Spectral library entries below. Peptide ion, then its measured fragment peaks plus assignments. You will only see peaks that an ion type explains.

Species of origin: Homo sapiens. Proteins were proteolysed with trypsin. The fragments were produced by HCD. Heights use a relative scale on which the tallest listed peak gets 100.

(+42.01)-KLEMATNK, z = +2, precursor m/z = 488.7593
102.055	4	immonium E
129.102	100	y1-H2O
130.086	33	y1-NH3
143.118	17	a1
147.113	55	y1
171.113	20	b1
244.131	10	y2-NH3
261.156	24	y2
284.198	5	b2
362.204	15	y3
396.213	6	b3-NH3
433.246	4	y4
479.758	8	prec-H2O^2+
480.247	18	prec-NH3^2+
564.288	9	y5
598.294	6	b5-NH3
615.316	20	b5
693.324	31	y6
698.353	16	b6-H2O
806.402	21	y7
Estimated probability: 0.99

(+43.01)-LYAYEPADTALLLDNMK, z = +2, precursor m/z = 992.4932
129.102	8	a1
136.075	100	immonium Y
147.113	6	y1
157.097	21	b1
207.112	10	int(YA-CO)
235.107	19	int(YA)
284.124	6	int(PAD)
293.113	6	int(YE)
320.160	85	b2
391.196	87	b3
398.168	6	int(YAY)
456.207	7	int(PADTA)
507.219	9	y4
554.256	10	b4
569.292	9	int(PADTAL)
620.307	10	y5
651.341	9	y12^2+
733.394	7	y6
917.499	5	y8
1301.674	98	y12
1430.693	27	y13
1593.760	10	y14
Estimated probability: 0.99

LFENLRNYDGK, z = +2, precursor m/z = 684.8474
120.081	67	immonium F
129.102	31	y1-H2O
130.086	22	y1-NH3
136.076	11	immonium Y
147.113	34	y1
186.124	9	y2-H2O
187.108	7	y2-NH3
204.134	100	y2
233.165	92	a2
261.160	41	b2
301.151	4	y3-H2O
319.160	18	y3
390.204	8	b3
482.225	5	y4
554.774	12	y9^2+
596.273	6	y5
628.307	36	y10^2+
752.368	13	y6
979.495	36	y8
1090.534	14	y9-H2O
1108.537	91	y9
1165.562	82	b9
1222.590	18	b10
1255.603	41	y10
Estimated probability: 0.99